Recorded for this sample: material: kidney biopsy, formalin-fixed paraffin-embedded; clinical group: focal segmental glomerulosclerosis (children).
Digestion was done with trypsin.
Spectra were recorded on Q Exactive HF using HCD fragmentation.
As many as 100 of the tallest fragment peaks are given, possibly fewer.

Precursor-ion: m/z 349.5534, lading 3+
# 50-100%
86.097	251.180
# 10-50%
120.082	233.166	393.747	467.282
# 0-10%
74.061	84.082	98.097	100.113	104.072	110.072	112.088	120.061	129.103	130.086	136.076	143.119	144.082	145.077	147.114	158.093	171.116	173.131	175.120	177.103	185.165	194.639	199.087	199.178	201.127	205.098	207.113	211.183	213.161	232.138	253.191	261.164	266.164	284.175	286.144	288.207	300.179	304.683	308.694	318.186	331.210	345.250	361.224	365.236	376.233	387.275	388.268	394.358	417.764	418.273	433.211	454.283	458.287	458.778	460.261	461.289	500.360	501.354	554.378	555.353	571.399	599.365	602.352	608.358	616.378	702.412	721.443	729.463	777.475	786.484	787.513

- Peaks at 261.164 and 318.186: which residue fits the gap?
  Observed 57.022, residue mass 57.021, matched to glycine (G).

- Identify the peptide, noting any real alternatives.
  #1 IFGLDIK(me2)GR	0.90

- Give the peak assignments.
  86.097,L/I immonium
112.088,R-17 immonium
120.082,F immonium
158.093,y1-17
175.120,y1
177.103,int. FG-28
194.639,y3^2
205.098,int. FG
232.138,y2
233.166,a2
251.180,y4^2
261.164,b2
286.144,int. GLD
300.179,y5-17^2
308.694,y5^2
318.186,b3
365.236,y6^2
388.268,y3
393.747,y7^2
433.211,int. FGLD
458.778,y8-17^2
467.282,y8^2
501.354,y4
599.365,y5-17
616.378,y5
729.463,y6
786.484,y7

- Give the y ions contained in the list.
  y1, y2, y3, y4, y5, y6, y7 and y8.

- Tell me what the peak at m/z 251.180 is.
  The ion observed at m/z 251.180 is y4^2. It represents the last 4 residues (IKGR), charge 2+.

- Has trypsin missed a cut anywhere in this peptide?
  None.